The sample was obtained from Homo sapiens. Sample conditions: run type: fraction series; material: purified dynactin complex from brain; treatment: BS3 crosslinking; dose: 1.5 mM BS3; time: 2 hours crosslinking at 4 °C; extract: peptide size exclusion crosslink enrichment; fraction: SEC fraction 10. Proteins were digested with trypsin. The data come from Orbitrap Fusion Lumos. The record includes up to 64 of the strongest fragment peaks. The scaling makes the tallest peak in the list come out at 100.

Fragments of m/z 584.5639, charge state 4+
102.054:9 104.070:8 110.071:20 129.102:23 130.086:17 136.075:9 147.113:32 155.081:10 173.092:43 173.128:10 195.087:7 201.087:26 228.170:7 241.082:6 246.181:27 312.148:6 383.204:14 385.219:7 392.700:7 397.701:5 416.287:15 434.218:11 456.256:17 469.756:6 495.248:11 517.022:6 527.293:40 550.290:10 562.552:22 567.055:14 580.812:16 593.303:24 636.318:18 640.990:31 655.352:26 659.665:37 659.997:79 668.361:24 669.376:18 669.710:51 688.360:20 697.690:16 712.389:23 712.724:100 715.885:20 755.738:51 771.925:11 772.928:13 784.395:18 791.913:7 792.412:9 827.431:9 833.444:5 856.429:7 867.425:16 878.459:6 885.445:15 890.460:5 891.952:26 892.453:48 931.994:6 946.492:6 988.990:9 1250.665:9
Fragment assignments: 147.113 y1 +K | 246.181 y2 +V | 416.287 y4 +GI | 771.925 y13^2 | 669.376 y17^3 | 712.389 y18^3 +E | 201.087 b2 +AE | 312.148 b5^2 +EHR | 827.431 b14^2 | 891.952 b15^2 +E | 988.990 b17^2 +HG | 659.665 b17^3 | 129.102 y1-H2O | 130.086 y1-NH3 | 228.170 y2-H2O | 173.092 a2 | 102.054 immonium E | 110.071 immonium H | 136.075 immonium Y | 659.997 b17^3 M+1 | 892.453 b15^2 M+1
Best candidate: AEEHRGLLSIRYPMEHGIVK [very strong]
Chemical formula: C103H167N31O29S
Theoretical neutral mass: 2334.2267 Da
Explained intensity: 40%
Bond coverage: 10 of 19
Protein match: Alpha-centractin (ACTR1A, P61163)
Order not fixed by the main ion series: A1-E2, H4-R5, G6-L7, L8-M14